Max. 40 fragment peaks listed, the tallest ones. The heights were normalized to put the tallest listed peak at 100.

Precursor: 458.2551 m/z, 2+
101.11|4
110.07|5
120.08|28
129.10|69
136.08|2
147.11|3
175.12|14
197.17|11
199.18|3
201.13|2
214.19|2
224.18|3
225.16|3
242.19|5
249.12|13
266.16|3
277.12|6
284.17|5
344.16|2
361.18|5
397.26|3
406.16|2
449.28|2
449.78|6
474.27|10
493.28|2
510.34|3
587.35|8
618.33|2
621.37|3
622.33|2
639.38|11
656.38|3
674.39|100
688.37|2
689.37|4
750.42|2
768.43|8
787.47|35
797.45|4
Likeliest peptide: FEEILHK
Estimated confidence: 99%
Other candidates: nothing close
Elemental formula: C43H66N10O12
Calculated monoisotopic mass: 914.4862 Da
Share of listed intensity explained: 43%
Backbone bonds with an ion: 6 of 6
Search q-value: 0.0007
Species: Acididesulfobacillus acetoxydans
Observed mass: 914.496 Da
Order not shown by the fragments: none
Peak assignments: K immonium (101.11), H immonium (110.07), F immonium (120.08), y1-H2O (129.10), y1 (147.11), a2 (249.12), y2-H2O (266.16), b2 (277.12), y2 (284.17), y3 (397.26), b3 (406.16), internal-EILH (493.28), y4 (510.34), y5-H2O (621.37), y5 (639.38), y6-H2O (750.42), y6 (768.43)

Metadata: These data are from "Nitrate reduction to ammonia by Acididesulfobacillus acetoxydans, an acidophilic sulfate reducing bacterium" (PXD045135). organism=Acididesulfobacillus acetoxydans. Experimental condition: strain: DSM 29876; material: cells; medium: anoxic basal medium with glycerol and yeast extract; time: mid-exponential phase; treatment: nitrate as electron acceptor (20 mM nitrate). The sample was digested using trypsin. Peptides were fragmented with HCD and the spectra were recorded on Orbitrap Exploris 480.